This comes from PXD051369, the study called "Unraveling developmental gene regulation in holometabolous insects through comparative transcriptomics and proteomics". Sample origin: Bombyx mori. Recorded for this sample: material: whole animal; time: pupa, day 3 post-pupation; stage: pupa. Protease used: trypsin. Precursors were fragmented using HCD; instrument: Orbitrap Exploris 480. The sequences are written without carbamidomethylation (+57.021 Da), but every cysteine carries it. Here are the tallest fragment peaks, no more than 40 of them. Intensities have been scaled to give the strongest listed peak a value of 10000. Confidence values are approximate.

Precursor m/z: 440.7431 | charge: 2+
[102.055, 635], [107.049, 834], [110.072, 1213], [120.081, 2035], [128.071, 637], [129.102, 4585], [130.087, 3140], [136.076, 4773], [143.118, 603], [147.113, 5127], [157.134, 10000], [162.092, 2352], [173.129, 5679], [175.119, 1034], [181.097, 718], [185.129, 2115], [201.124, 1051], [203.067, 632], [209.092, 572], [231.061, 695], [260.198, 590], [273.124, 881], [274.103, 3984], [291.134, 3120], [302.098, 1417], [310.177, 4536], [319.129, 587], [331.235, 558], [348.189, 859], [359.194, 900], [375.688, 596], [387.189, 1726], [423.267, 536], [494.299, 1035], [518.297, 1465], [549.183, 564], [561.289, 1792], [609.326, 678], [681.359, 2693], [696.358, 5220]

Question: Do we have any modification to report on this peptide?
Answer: No, none to report.

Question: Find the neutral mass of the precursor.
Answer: That works out to 879.472 Da: (m/z − 1.00728) × 2.

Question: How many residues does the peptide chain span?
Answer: Number of residues: 8.

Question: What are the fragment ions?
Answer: y1 +K at 147.113 | y2 +Y at 310.177 | y4 +AI at 494.299 | y5 +D at 609.326 | y6 +S at 696.358 | b2 +AL at 185.129 | b4 +SD at 387.189 | y1-H2O at 129.102 | y1-NH3 at 130.087 | a2 at 157.134 | a4 at 359.194 | internal LS-CO at 173.129 | internal LS at 201.124 | internal SD at 203.067 | internal SDA at 274.103 | Imm-Y at 136.076

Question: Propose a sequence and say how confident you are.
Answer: ALSDAIYK
Estimated confidence: 0.99
Next best: none

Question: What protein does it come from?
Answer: beta-glucosidase (A0A8R1WFE2), residues 425 to 432.

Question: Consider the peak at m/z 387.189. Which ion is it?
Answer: The m/z 387.189 peak is b4, meaning the first 4 residues (ALSD), charge 1+.

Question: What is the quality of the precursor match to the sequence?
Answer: The calculated m/z is 440.7424, so the error is +1.7 ppm.